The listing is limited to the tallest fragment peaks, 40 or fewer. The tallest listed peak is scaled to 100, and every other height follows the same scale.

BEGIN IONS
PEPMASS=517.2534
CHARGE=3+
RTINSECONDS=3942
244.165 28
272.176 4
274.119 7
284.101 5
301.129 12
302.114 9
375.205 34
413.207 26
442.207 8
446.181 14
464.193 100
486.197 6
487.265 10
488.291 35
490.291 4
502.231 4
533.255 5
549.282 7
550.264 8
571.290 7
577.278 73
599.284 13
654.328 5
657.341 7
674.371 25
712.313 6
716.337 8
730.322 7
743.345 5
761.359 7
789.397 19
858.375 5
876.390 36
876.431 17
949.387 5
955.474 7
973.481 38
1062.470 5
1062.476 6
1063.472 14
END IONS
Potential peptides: {"YYHIPSDWLMPK": "98%"}
Calculated mass: 1548.7435 Da
Mass error: -3.3 ppm
Share of listed intensity explained: 81%
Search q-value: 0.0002
Residues whose order the peaks leave open: Y1-H3, P11-K12
Ion assignments:
- y2, 244.165
- int DW-CO, 274.119
- int YH, 301.129
- int DW, 302.114
- y3, 375.205
- b3-H2O, 446.181
- b3, 464.193
- int PSDW, 486.197
- y4, 488.291
- int SDWL, 502.231
- a4, 549.282
- b4, 577.278
- int PSDWL, 599.284
- y5-NH3, 657.341
- y5, 674.371
- int PSDWLM, 730.322
- b6-H2O, 743.345
- b6, 761.359
- y6, 789.397
- b7-H2O, 858.375
- b7, 876.390
- y7, 876.431
- y8-H2O, 955.474
- y8, 973.481
- b8, 1062.470

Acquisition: The sample derives from Adineta vaga. The sample: material: whole animal soluble protein extract. Digestion protease: trypsin. Instrument of acquisition: timsTOF Pro.